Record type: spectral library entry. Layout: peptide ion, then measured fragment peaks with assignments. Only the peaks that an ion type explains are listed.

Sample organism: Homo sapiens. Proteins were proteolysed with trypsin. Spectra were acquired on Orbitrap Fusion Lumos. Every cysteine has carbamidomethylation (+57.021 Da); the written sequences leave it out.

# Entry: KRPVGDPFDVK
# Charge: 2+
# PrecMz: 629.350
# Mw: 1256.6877
#Product m/z,INTENSITY,annotation
129.102,20,y1-H2O
130.086,12,y1-NH3
147.112,30,y1
197.127,3,internal PV
228.170,5,y2-H2O
246.181,44,y2
268.176,12,b2-NH3
285.203,13,b2
360.155,15,internal DPF
361.208,9,y3
369.177,3,internal PVGD
459.225,8,internal PFDV
506.764,22,b9²⁺
556.296,3,b10²⁺
605.329,60,y5
620.351,5,parent-H2O²⁺
636.345,7,b6-NH3
653.373,100,b6
973.496,14,y9
1012.518,79,b9
1111.585,15,b10
Probability correct: 99%

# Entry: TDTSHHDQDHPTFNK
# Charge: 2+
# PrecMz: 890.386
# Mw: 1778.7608
#Product m/z,INTENSITY,annotation
181.097,10,internal PT-H2O
199.107,12,internal PT
217.081,10,b2
225.099,7,internal SH
244.129,7,y2-NH3
261.155,38,y2
408.225,33,y3
460.221,13,internal PTFN
491.259,8,y4-H2O
496.181,9,internal HDQD
509.271,15,y4
514.227,39,a5
524.210,21,b5-H2O
542.221,28,b5
587.733,15,b10²⁺
588.314,15,y5-H2O
589.299,13,y5-NH3
606.325,100,y5
619.779,7,y10²⁺
651.281,18,a6
677.773,14,b12-H2O²⁺
678.275,15,b12-NH3²⁺
679.284,35,b6
686.779,9,b12²⁺
688.311,21,y11²⁺
725.371,20,y6-H2O
743.384,40,y6
751.309,8,b13-H2O²⁺
773.347,7,y13-H2O²⁺
782.350,19,y13²⁺
794.308,28,b7
808.822,10,b14-NH3²⁺
817.340,17,b14²⁺
817.835,23,b14²⁺ M+1
858.407,8,y7
881.383,26,parent-H2O²⁺
881.881,36,parent-NH3²⁺
922.375,10,b8
1019.386,10,b9-H2O
1037.390,72,b9
1101.496,35,y9
1146.456,32,a10
1174.451,82,b10
1238.552,51,y10
Probability correct: 99%